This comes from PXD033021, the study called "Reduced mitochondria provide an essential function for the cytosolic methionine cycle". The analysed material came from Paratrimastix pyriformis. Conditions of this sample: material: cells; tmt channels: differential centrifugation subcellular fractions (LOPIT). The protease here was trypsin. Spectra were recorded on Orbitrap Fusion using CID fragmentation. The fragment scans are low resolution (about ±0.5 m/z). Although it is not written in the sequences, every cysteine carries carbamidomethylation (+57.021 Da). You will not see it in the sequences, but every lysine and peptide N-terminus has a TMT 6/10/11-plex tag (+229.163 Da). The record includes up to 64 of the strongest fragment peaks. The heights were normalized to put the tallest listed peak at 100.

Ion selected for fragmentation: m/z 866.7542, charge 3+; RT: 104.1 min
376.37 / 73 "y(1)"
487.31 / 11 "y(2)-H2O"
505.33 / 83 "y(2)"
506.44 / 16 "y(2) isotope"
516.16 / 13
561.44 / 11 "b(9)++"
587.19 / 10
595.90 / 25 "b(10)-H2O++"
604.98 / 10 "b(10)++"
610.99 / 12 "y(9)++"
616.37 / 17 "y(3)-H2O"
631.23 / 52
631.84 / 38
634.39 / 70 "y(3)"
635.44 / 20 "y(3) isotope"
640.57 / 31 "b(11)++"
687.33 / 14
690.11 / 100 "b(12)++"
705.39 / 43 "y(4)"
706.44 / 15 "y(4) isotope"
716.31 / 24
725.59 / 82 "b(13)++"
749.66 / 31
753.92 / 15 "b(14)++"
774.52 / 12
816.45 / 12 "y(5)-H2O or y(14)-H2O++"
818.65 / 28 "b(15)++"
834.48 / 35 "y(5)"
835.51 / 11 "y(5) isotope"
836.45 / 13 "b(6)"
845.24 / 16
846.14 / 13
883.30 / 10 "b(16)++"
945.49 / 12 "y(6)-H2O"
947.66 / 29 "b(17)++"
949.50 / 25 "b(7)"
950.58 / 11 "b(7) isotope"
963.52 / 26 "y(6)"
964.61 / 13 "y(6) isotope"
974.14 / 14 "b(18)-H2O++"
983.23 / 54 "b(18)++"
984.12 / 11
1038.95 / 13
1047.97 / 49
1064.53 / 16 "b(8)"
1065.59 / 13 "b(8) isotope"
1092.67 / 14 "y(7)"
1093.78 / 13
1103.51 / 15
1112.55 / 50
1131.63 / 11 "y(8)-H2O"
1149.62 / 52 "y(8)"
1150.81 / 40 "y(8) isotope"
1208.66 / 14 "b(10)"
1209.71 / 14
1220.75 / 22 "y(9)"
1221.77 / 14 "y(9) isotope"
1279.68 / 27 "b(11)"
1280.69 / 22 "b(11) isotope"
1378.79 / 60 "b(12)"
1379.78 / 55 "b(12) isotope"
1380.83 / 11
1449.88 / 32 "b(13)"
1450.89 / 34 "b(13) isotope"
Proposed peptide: EGGFESLDGSAVAGEEEAEEK [0.99]
Modifications: only the fixed ones; Formula: C104[13C]8H174N24[15N]2O44; Precursor error: +0.8 ppm; Matched intensity: 77%